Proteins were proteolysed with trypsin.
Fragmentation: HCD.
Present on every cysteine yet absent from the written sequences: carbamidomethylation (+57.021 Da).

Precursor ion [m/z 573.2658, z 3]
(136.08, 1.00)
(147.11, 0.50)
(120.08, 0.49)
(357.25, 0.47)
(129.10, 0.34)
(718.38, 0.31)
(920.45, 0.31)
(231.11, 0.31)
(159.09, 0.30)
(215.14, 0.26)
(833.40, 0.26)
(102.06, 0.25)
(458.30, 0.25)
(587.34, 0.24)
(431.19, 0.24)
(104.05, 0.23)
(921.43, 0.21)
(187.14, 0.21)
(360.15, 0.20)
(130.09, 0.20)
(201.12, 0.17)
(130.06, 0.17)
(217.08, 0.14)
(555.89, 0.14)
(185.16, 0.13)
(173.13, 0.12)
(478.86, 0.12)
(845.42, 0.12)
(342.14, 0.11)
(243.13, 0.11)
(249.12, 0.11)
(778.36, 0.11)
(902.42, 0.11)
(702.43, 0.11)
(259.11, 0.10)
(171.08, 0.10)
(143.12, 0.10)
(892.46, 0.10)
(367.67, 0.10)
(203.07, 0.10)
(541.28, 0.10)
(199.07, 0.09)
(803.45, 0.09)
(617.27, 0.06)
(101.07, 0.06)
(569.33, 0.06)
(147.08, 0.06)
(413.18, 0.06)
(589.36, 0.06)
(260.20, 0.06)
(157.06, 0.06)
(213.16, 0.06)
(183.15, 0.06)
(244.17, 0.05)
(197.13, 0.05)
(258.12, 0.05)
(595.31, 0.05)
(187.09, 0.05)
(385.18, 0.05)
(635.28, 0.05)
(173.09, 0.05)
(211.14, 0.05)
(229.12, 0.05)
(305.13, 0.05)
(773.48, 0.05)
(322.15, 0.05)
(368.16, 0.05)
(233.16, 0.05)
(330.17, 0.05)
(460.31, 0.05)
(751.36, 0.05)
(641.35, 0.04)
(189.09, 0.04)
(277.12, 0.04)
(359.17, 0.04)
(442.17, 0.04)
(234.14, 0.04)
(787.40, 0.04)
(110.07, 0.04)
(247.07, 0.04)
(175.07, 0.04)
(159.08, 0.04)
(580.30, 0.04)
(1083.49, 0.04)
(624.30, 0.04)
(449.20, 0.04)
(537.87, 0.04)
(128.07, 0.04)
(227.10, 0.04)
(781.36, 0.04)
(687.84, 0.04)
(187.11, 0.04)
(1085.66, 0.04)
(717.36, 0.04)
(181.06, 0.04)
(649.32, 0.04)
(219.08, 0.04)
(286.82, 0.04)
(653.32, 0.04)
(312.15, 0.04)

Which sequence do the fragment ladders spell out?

The precursor m/z of 573.2658 at charge 3+ translates to a neutral mass of 1716.776 Da.

y series, reading in from the C-terminus, initial value water plus a proton (19.018):
y1 147.11: +128.09 = K
y2 260.20: +113.09 = L/I
y3 357.25: +97.05 = P
y4 458.30: +101.05 = T
y5 587.34: +129.04 = E
y6 718.38: +131.04 = M
y7 833.40: +115.02 = D
y8 920.45: +87.05 = S
y9 1083.49: +163.04 = Y
From the last y ion to the intact peptide (MH+): 634.29 = an unread stretch

The b ions, taken from the N-terminus, build up from a proton (1.007):
b2 277.12: +276.11 = a gap consistent with E + F
b4 449.20: +172.08 = a gap consistent with A + T
b5 635.28: +186.08 = W

The steps fix (276.11 Da)(172.08 Da)WYSDMETPLK, where a mass stands for residues that they leave open. Leu and Ile weigh the same, so both are written L.

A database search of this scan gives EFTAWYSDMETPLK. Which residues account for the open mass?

The gap of 276.11 is EF, calculated 276.111.
The gap of 172.08 is TA, calculated 172.085.
The peptide's calculated mass is 1716.771 Da.

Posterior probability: 99%
Assignments:
147.11  y1
260.20  y2
357.25  y3
458.30  y4
587.34  y5
718.38  y6
833.40  y7
920.45  y8
1083.49  y9
277.12  b2
449.20  b4
635.28  b5
129.10  y1-H2O
130.09  y1-NH3
569.33  y5-H2O
902.42  y8-H2O
259.11  b2-H2O
360.15  b3-H2O
431.19  b4-H2O
617.27  b5-H2O
102.06  a1
249.12  a2
173.09  TA internal
175.07  SD-CO internal
183.15  PL-CO internal
203.07  SD internal
211.14  PL internal
219.08  DM-CO internal
247.07  DM internal
258.12  AW internal
359.17  TAW internal
104.05  imm. M
120.08  imm. F
136.08  imm. Y
159.09  imm. W